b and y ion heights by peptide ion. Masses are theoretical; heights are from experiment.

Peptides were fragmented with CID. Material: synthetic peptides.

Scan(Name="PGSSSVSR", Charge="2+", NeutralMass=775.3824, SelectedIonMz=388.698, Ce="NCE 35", masses=np.array([155.081,175.119,242.114,262.151,311.661,329.146,361.219,416.178,448.251,535.283,622.315,679.337]), heights=np.array([37,14,21,16,14,9,23,2,37,35,86,100]), assignment=["b2","y1","b3","y2","y6++","b4","y3","b5","y4","y5","y6","y7"])

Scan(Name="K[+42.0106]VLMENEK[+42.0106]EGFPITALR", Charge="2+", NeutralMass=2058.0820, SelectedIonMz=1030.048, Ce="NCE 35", masses=np.array([359.240,383.265,437.761,460.288,514.306,573.372,643.348,670.425,695.340,757.391,773.399,817.493,874.515,886.434,895.461,942.992,944.995,1003.557,1056.539,1173.663,1185.582,1242.604,1302.705,1389.672,1416.748,1545.791,1599.809,1676.831,1700.856,1771.894,1789.915,1884.978]), heights=np.array([3,3,1,11,1,2,5,100,1,3,1,10,29,9,8,2,2,23,6,13,14,7,7,44,12,10,9,8,4,2,3,5]), assignment=["y3","b3","y8++","y4","b4","y5","b5","y6","b11++","b6","y13++","y7","y8","b7","y15++","b16++","y16++","y9","b8","y10","b9","b10","y11","b11","y12","y13","b13","y14","b14","b15","y15","b16"])

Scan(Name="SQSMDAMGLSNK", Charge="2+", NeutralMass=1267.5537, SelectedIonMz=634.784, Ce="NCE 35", masses=np.array([216.098,261.156,303.130,348.188,434.170,461.272,483.723,518.293,527.239,549.197,591.268,620.234,649.334,720.371,751.275,808.296,835.398,921.380,966.438,1008.412,1053.470,1122.455]), heights=np.array([22,4,7,28,2,6,1,39,2,9,3,7,19,15,39,3,29,21,20,4,100,2]), assignment=["b2","y2","b3","y3","b4","y4","y9++","y5","y10++","b5","y11++","b6","y6","y7","b7","b8","y8","b9","y9","b10","y10","b11"])

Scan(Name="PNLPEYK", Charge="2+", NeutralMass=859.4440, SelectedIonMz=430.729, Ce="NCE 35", masses=np.array([147.113,212.103,422.240,714.346,763.398]), heights=np.array([2,2,100,2,22]), assignment=["y1","b2","b4","b6","y6"])